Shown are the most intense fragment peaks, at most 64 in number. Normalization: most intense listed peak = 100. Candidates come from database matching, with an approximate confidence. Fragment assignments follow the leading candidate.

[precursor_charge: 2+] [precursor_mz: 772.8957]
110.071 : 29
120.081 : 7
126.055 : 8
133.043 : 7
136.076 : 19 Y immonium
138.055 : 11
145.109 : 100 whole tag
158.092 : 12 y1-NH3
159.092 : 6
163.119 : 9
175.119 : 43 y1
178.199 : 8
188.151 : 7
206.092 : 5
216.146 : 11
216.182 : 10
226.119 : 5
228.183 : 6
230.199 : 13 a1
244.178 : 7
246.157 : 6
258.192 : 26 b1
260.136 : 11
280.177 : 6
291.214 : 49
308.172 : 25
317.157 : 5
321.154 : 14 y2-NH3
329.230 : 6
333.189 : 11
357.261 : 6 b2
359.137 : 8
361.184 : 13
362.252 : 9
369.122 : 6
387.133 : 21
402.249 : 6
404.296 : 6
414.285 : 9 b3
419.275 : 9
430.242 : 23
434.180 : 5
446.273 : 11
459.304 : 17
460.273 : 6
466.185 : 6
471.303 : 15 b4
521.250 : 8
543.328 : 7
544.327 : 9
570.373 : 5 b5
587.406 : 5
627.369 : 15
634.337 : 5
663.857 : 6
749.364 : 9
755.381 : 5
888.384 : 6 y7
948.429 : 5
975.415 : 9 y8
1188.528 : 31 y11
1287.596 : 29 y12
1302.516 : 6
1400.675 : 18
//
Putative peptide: [iTRAQ4plex]-IVGGVSDANSYYR (0.99)
Mods: an iTRAQ 4-plex tag on the N-terminus
Formula: C65[13C]3H105N18[15N]O22
Calculated monoisotopic mass: 1543.7753 Da
Precursor error: +1.0 ppm
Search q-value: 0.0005
Source protein: Trimeric intracellular cation channel type B (Tmem38b, Q9DAV9)
Organism: Mus musculus
Precursor neutral mass: 1543.777 Da

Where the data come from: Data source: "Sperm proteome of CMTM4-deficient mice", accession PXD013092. The origin of the sample is Mus musculus. Conditions of this sample: material: sperm; itraq mix: Cmtm4 knockout and wild type. Protein digestion was performed with trypsin. MS instrument: Q Exactive.